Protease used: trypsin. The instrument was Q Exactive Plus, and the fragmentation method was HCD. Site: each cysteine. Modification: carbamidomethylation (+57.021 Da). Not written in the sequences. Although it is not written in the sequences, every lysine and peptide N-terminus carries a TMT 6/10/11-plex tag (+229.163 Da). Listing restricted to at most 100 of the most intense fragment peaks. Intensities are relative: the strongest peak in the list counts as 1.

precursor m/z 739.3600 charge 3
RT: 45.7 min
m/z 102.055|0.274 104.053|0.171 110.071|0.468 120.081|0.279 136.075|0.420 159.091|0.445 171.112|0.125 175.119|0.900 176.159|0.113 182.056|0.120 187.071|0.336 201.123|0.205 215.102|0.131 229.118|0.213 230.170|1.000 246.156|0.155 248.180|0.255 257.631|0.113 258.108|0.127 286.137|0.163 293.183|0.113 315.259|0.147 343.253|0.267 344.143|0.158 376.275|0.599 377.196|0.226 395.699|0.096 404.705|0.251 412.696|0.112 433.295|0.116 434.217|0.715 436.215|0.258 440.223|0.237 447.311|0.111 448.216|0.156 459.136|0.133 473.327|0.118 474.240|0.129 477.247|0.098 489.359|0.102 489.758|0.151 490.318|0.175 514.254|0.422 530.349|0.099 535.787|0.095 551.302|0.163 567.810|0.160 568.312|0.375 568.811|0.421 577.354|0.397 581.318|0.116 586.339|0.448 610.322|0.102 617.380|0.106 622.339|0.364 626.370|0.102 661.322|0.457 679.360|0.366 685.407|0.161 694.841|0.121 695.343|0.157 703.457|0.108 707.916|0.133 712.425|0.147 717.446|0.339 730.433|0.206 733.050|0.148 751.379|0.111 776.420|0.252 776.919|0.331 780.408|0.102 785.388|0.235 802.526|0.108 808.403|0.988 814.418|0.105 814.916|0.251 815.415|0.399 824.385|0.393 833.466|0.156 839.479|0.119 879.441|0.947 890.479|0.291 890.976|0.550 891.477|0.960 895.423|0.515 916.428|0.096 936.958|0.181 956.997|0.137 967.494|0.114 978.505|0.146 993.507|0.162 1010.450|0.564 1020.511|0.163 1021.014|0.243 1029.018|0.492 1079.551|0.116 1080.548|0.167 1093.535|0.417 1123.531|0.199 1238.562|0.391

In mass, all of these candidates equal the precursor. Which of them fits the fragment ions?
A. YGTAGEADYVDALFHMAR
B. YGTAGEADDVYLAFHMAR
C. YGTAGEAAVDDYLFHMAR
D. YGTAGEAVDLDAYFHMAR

D fits best.

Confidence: 99%
Assignments: 102.055: immonium E, 104.053: immonium M, 110.071: immonium H, 120.081: immonium F, 136.075: immonium Y, 175.119: y1, 230.170: whole tag, 246.156: y2, 257.631: y4++, 258.108: internal AGE, 286.137: internal AVD, 344.143: internal DLD, 377.196: y3, 412.696: y6++, 448.216: y7++, 514.254: y4, 551.302: b3, 622.339: b4, 661.322: y5, 679.360: b5, 780.408: a6, 808.403: b6, 824.385: y6, 879.441: b7, 895.423: y7, 978.505: b8, 1010.450: y8, 1093.535: b9, 1123.531: y9, 1238.562: y10